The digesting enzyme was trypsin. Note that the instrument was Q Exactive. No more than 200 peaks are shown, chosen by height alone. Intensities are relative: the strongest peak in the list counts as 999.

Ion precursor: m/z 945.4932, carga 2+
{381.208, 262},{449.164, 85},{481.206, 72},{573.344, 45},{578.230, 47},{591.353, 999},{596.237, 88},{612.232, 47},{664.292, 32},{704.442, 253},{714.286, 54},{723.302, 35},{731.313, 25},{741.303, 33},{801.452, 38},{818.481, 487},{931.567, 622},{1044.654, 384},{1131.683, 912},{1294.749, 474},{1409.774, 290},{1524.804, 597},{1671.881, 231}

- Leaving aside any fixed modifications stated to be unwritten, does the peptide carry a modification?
  No modification to report.

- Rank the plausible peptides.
  FAFDDYSLLNLPISFK
Posterior probability: 0.99

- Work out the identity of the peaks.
  591.35 y5, 704.44 y6, 818.48 y7, 931.57 y8, 1044.65 y9, 1131.68 y10, 1294.75 y11, 1409.77 y12, 1524.80 y13, 1671.88 y14, 481.21 b4, 596.24 b5, 573.34 y5-H2O, 801.45 y7-NH3, 578.23 b5-H2O